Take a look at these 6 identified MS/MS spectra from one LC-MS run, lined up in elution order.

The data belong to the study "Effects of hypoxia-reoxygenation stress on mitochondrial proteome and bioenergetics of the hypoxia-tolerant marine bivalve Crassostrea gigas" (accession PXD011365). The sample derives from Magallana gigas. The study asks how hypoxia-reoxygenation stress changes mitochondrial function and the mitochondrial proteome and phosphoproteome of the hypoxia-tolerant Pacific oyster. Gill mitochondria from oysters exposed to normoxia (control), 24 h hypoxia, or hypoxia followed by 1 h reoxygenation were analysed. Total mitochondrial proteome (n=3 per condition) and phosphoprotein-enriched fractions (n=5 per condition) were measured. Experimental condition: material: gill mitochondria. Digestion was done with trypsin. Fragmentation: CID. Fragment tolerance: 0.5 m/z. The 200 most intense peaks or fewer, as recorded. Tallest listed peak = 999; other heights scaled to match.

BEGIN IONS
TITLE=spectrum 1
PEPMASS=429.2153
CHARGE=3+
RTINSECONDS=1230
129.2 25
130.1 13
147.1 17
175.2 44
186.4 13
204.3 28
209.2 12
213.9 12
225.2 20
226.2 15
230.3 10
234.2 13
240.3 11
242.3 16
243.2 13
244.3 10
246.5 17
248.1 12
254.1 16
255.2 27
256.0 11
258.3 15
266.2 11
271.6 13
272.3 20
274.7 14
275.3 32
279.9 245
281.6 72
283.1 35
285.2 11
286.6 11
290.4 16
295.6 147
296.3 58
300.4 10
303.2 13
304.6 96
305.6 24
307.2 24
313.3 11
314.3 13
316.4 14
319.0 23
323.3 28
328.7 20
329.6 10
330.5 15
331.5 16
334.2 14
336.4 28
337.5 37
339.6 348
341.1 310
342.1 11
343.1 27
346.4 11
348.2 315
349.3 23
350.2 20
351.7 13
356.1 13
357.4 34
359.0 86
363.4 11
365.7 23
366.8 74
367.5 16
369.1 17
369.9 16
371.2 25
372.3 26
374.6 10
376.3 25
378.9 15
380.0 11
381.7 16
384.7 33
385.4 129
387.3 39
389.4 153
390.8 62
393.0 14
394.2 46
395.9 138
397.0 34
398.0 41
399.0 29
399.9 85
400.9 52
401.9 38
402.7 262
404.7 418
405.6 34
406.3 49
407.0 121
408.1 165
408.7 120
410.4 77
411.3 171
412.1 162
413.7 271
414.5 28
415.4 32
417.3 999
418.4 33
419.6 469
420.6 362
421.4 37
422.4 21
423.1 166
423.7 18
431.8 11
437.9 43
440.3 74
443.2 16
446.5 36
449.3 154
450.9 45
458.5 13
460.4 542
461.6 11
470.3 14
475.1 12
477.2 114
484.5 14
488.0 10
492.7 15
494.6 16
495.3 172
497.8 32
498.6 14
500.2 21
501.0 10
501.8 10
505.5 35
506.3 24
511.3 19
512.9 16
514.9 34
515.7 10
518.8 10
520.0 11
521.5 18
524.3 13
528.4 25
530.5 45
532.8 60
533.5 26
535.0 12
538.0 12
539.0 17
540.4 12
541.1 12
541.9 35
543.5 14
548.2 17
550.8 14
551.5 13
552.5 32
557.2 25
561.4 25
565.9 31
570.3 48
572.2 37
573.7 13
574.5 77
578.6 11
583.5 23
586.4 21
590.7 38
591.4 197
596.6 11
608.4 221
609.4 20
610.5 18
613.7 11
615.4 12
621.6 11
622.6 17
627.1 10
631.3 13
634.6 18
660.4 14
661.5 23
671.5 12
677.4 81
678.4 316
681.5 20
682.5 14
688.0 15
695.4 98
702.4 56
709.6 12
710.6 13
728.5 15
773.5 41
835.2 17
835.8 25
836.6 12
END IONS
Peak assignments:
m/z 204.3: y2 +GK
m/z 275.3: y3 +A
m/z 389.4: y4 +N
m/z 460.4: y5 +A
m/z 591.4: y6 +M
m/z 678.4: y7 +S
m/z 339.6: y7^2+
m/z 394.2: b5
m/z 495.3: b6 +T
m/z 608.4: b7 +L
m/z 304.6: b7^2+
m/z 695.4: b8 +S
m/z 348.2: b8^2+
m/z 413.7: b9^2+ +M
m/z 449.3: b10^2+ +A
m/z 477.2: b6-H2O
m/z 677.4: b8-H2O
m/z 404.7: b9-H2O^2+
m/z 609.4: b7 isotope
Possible identities:
- HAGAGTLSMANAGK, near certain, 99%
Monoisotopic mass: 1284.6245 Da | Precursor error: -0.3 ppm | Matched intensity: 32% | Measured neutral mass: 1284.624 Da | Residues whose order the peaks leave open: H1-G5, G13-K14

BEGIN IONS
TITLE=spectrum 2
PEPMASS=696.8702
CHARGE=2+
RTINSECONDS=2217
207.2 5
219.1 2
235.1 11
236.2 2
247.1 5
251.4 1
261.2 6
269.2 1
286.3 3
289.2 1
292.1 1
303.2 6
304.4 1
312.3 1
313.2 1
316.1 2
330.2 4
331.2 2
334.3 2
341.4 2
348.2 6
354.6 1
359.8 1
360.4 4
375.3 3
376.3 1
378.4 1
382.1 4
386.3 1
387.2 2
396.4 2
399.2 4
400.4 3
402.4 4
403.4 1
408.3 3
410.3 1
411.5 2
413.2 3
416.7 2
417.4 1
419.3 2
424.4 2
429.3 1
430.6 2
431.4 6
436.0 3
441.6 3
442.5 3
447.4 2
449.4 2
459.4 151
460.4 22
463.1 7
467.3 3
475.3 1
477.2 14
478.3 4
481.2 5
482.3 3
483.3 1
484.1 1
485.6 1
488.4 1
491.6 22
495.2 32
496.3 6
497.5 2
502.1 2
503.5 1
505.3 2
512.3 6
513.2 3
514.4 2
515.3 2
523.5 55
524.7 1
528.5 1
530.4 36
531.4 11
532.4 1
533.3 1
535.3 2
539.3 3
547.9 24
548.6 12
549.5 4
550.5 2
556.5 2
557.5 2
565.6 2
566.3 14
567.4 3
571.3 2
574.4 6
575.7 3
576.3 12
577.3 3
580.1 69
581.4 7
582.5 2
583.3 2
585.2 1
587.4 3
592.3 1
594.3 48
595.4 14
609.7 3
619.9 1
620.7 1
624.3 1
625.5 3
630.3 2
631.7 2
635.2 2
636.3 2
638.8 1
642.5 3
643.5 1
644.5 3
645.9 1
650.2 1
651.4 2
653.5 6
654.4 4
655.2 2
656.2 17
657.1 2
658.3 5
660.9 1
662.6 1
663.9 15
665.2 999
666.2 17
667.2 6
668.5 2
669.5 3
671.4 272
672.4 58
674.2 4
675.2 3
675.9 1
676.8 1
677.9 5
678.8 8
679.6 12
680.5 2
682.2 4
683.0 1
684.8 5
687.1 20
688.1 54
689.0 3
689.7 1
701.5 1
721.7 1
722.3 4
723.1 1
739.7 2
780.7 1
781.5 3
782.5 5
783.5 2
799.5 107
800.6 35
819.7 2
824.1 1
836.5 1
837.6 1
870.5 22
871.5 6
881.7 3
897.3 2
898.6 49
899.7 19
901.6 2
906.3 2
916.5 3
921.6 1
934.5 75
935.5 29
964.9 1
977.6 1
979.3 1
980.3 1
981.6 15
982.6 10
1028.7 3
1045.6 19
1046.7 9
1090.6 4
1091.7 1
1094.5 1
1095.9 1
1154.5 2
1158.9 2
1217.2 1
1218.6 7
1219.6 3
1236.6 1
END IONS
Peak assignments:
m/z 459.4: y4
m/z 671.4: y6 +PD
m/z 799.5: y7 +K
m/z 898.6: y8 +V
m/z 523.5: y9^2+ +M[Oxidation]
m/z 580.1: y10^2+ +I
m/z 495.2: b4
m/z 594.3: b5 +V
m/z 934.5: b8 +KPD
m/z 688.1: precursor-H2O^2+
m/z 460.4: y4 isotope
m/z 496.3: b4 isotope
m/z 595.4: b5 isotope
m/z 672.4: y6 isotope
m/z 800.6: y7 isotope
m/z 899.7: y8 isotope
m/z 935.5: b8 isotope
Possible identities:
- SFIM[Oxidation]VKPDGVQR, near certain, 99%
Monoisotopic mass: 1391.7231 Da | Precursor error: +2.0 ppm | Matched intensity: 39% | Measured neutral mass: 1391.726 Da | Residues whose order the peaks leave open: S1-F2, P7-D8, G9-R12

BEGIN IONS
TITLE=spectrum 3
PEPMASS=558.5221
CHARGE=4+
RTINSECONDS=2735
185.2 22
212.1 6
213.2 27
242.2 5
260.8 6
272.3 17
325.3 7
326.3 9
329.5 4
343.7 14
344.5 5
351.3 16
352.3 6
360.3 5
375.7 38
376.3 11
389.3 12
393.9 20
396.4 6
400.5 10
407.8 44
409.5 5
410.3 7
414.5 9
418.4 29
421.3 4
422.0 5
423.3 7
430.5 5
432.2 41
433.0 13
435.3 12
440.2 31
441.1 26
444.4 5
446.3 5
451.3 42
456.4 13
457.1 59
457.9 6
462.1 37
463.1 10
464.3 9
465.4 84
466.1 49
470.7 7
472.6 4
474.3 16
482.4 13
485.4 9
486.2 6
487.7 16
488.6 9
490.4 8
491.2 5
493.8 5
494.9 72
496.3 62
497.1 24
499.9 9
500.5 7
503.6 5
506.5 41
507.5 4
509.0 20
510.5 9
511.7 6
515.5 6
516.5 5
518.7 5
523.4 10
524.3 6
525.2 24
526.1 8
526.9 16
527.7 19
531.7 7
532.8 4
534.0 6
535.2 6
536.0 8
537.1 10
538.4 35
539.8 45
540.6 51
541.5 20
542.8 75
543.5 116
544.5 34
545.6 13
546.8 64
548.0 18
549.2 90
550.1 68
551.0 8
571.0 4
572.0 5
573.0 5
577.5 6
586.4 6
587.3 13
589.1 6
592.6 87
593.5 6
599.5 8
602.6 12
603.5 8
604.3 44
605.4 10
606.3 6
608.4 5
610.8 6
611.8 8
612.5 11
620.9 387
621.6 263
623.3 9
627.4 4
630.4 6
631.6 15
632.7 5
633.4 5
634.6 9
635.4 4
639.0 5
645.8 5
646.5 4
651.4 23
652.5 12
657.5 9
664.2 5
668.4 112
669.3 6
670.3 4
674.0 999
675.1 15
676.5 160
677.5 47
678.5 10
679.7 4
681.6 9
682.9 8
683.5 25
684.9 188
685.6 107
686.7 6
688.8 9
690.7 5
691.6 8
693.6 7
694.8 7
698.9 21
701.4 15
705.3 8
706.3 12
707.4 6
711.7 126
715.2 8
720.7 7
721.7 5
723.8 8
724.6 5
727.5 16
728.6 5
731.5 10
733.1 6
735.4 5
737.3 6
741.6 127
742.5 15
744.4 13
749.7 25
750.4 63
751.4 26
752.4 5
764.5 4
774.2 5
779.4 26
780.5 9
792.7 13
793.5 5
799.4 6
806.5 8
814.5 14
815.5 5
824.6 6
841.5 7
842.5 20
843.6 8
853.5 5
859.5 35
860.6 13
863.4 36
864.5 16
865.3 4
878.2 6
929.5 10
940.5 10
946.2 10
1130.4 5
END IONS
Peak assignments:
m/z 620.9: y13^2+
m/z 684.9: y14^2+ +Q
m/z 543.5: y16^3+ +M[Oxidation]I
m/z 674.0: y19^3+ +KDF
m/z 711.7: y20^3+ +I
m/z 213.2: b2 +VI
m/z 750.4: b6
m/z 863.4: b7 +I
m/z 432.2: b7^2+
m/z 496.3: b8^2+ +Q
m/z 185.2: a2
m/z 592.6: y12^2+ or y17^3+
m/z 741.6: y15^2+ or b13^2+
m/z 751.4: b6 isotope
m/z 864.5: b7 isotope
Possible identities:
- VIKDFM[Oxidation]IQGGDFDKADGSGSK, near certain, 99%
Monoisotopic mass: 2230.0576 Da | Precursor error: +0.8 ppm | Matched intensity: 42% | Measured neutral mass: 2230.059 Da | Residues whose order the peaks leave open: K3-F5, G9-K21

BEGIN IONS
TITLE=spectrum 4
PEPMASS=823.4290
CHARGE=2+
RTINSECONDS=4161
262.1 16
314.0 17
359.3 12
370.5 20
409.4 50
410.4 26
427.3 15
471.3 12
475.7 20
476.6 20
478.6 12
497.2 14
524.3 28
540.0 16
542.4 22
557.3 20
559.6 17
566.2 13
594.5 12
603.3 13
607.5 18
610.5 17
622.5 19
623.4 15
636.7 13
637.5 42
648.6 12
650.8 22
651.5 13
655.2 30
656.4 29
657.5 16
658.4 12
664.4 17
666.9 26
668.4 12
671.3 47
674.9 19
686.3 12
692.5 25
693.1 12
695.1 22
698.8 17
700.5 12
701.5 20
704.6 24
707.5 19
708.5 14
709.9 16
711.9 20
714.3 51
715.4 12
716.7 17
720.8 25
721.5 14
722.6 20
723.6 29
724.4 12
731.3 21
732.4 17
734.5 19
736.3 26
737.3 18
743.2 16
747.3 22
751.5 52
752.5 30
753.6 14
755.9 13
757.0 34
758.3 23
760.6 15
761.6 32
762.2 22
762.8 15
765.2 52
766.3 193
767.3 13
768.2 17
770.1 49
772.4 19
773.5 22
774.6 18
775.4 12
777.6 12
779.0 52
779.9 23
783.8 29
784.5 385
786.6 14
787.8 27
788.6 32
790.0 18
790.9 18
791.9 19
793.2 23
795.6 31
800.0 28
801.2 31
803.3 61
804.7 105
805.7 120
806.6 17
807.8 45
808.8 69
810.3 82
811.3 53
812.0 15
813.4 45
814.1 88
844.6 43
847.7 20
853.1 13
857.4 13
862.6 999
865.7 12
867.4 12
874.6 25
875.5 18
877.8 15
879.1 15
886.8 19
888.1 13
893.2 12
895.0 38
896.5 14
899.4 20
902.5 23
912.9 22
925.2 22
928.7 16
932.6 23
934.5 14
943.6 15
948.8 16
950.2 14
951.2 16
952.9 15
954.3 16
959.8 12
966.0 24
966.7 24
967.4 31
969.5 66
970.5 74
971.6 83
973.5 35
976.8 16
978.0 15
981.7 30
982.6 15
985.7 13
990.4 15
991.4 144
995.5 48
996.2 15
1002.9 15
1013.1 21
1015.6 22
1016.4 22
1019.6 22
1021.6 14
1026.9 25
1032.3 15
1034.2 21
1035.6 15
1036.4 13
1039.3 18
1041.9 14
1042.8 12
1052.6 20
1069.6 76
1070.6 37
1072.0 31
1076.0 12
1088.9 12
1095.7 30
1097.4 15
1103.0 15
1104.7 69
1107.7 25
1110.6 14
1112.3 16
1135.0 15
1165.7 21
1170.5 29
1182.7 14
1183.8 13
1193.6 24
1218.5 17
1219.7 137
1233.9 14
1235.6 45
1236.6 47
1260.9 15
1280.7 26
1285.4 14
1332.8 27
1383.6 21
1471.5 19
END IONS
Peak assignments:
m/z 862.6: y8
m/z 991.4: y9 +E
m/z 1104.7: y10 +L
m/z 1219.7: y11 +D
m/z 1332.8: y12 +I
m/z 542.4: b5
m/z 784.5: b7 +LE
m/z 747.3: y7-H2O
m/z 973.5: y9-H2O
m/z 409.4: b4-H2O
m/z 637.5: b6-H2O
m/z 766.3: b7-H2O
m/z 814.1: precursor-H2O^2+
m/z 767.3: b7-H2O isotope
Possible identities:
- SILIDLEPGTMDSVR, near certain, 99%
Monoisotopic mass: 1644.8393 Da | Precursor error: +2.5 ppm | Matched intensity: 33% | Measured neutral mass: 1644.843 Da | Residues whose order the peaks leave open: S1-L3, P8-R15

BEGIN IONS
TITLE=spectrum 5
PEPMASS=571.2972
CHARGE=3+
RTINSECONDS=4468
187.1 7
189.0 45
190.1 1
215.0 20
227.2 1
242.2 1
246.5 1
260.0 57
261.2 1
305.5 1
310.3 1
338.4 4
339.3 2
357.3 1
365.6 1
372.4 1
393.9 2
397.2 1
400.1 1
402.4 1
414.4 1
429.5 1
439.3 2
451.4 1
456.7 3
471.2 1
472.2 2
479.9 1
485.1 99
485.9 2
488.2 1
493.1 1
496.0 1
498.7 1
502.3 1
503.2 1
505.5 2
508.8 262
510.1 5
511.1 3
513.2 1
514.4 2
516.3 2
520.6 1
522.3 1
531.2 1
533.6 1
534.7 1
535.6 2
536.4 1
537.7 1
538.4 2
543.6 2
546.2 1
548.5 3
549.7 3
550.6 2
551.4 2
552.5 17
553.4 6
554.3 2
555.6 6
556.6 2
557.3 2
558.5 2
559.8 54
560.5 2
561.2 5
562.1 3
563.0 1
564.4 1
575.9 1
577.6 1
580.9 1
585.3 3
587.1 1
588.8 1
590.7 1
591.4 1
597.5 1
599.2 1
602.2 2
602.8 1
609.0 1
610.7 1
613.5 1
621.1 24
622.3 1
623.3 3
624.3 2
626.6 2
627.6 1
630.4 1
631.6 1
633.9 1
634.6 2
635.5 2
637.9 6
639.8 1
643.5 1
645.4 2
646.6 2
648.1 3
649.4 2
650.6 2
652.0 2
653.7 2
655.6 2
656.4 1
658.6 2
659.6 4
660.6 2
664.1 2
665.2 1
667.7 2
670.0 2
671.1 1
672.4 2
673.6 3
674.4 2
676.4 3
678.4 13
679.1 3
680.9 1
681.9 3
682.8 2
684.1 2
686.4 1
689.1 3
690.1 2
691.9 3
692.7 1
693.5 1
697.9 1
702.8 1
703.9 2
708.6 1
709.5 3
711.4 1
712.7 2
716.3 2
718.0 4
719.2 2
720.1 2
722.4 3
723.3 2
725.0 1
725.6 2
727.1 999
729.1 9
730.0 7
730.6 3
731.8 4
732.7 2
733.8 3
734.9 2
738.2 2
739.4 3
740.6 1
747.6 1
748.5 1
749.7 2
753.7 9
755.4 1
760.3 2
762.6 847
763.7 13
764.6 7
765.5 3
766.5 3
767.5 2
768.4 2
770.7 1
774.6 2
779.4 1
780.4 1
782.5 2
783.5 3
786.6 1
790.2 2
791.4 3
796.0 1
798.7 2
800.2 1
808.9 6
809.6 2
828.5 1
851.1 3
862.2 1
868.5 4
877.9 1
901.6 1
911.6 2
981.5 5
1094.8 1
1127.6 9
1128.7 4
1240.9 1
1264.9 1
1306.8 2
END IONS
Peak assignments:
m/z 621.1: y10^2+
m/z 485.1: y12^3+ +PD
m/z 762.6: y13^2+ +A
m/z 508.8: y13^3+
m/z 189.0: b2 +GM
m/z 727.1: y12^2+ or b13^2+
Possible identities:
- GMAPDLPEDLYHLIK, very likely, 90%
Monoisotopic mass: 1710.8651 Da | Precursor error: +2.7 ppm | Matched intensity: 80% | Measured neutral mass: 1710.870 Da | Residues whose order the peaks leave open: G1-M2, P4-D5, L6-K15

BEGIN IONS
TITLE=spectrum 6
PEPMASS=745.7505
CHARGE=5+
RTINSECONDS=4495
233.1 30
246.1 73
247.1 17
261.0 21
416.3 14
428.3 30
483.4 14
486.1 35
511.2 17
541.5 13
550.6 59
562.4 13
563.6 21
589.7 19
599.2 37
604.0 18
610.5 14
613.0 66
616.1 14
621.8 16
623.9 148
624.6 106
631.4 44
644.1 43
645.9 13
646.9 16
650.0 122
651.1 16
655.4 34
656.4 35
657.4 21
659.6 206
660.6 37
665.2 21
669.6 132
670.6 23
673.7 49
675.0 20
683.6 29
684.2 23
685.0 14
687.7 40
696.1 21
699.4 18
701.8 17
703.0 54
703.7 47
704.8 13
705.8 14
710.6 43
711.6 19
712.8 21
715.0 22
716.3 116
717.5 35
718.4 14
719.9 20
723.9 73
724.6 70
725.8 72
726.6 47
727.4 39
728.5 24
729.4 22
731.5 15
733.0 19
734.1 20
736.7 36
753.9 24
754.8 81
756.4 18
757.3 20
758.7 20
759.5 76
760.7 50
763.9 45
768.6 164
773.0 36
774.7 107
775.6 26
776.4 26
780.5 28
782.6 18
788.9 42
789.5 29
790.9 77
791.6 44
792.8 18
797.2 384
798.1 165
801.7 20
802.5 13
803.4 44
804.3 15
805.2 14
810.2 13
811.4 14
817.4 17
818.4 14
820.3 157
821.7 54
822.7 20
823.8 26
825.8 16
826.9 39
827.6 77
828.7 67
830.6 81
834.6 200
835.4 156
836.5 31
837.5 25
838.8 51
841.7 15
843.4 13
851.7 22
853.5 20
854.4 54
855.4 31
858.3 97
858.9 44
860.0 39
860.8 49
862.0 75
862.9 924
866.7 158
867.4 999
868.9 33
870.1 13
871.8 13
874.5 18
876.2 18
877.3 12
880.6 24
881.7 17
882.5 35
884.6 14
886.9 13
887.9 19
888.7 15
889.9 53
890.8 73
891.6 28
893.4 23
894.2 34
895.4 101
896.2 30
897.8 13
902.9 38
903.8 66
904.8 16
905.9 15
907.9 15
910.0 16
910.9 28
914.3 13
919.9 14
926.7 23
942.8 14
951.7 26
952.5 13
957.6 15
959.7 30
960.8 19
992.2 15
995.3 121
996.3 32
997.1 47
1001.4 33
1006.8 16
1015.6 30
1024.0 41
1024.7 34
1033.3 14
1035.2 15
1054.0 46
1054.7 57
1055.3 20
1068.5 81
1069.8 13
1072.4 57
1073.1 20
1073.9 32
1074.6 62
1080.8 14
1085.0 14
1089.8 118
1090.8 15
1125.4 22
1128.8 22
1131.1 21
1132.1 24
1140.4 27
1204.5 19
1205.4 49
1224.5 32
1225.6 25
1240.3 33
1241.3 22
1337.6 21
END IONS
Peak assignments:
m/z 246.1: y2 +AR
m/z 623.9: y11^2+
m/z 659.6: y12^2+ +A
m/z 774.7: y14^2+ +TE
m/z 650.0: y18^3+
m/z 716.3: y20^3+ +QA
m/z 834.6: y23^3+ +LLE
m/z 656.4: b5
m/z 867.4: b8 +PGG
m/z 1125.4: b10 +EE
m/z 1224.5: b11 +V
m/z 1337.6: b12 +L
m/z 669.6: b12^2+
m/z 1089.8: b20^2+
m/z 1225.6: b11 isotope
Possible identities:
- FLEEHPGGEEVLLEQAGRDATEAFEDVGHSNDAR, near certain, 99%
Monoisotopic mass: 3723.7037 Da | Precursor error: +3.3 ppm | Matched intensity: 23% | Measured neutral mass: 3723.716 Da | Residues whose order the peaks leave open: F1-H5, P6-G8, L13-E14, Q15-A16, G17-A20, T21-E22, F24-D32, A33-R34